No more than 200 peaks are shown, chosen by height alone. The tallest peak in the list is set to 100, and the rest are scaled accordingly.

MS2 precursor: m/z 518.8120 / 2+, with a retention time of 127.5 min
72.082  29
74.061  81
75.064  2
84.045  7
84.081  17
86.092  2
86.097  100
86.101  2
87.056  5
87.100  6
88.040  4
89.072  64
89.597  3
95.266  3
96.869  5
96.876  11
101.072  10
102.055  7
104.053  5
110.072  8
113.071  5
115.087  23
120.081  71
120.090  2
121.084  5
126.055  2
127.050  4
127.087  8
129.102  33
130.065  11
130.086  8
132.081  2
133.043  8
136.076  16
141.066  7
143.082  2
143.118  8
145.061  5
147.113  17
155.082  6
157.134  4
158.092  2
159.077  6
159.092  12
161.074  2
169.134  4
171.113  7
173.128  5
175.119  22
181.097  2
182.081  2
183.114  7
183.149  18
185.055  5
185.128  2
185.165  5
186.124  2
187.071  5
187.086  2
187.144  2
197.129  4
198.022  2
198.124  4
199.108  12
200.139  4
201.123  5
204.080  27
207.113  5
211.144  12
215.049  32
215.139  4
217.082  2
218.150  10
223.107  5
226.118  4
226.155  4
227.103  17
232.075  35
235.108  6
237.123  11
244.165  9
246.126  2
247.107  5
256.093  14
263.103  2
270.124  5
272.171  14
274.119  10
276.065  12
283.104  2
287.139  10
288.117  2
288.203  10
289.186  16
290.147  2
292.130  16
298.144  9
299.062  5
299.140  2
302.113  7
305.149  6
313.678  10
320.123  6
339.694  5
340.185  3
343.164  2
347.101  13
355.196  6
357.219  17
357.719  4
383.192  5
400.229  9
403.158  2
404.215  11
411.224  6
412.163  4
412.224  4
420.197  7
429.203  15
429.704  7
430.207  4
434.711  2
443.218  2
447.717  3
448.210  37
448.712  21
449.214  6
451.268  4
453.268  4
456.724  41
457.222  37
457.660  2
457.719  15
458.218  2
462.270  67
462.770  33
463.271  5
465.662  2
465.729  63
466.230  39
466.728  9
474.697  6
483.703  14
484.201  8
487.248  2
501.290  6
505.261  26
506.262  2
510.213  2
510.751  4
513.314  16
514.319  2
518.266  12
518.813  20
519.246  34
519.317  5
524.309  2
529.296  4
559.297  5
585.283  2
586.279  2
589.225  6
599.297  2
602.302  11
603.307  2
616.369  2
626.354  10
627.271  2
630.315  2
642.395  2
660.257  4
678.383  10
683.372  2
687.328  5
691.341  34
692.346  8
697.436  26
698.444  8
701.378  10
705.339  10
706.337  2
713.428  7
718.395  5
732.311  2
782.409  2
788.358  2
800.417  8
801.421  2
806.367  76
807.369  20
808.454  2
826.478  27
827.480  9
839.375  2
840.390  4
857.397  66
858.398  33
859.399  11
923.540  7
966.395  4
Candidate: LPEALLQPR 0.95
Mods: none | Chemical formula: C47H81N13O13 | Monoisotopic mass: 1035.6077 Da | Mass error: +1.7 ppm | Bond coverage: 8 of 8 | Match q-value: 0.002 | Cleavage: one end was not made by the enzyme | Order not shown by the fragments: none
Ion assignments: y1 175.12, y2 272.17, y3 400.23, y4 513.31, y6 697.44, y7 826.48, y8^2 462.27, b2 211.14, b3 340.19, b4 411.22, b5 524.31, y1-NH3 158.09, y8-H2O^2 453.27, a2 183.15, precursor^2 518.81, imm. E-H2O 84.05, imm. L/I 86.10, imm. Q 101.07, imm. E 102.06, imm. L/I iso1 87.10, b4 iso1 412.22, y8^2 iso1 462.77, y8^2 iso2 463.27, y4 iso1 514.32, precursor^2 iso1 519.32, y6 iso1 698.44, y7 iso1 827.48

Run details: Conditions of this sample: organism: Synechococcus; treatment: cyanophage infection. Protease for the digest: trypsin. Instrument = Q Exactive; fragmentation = HCD.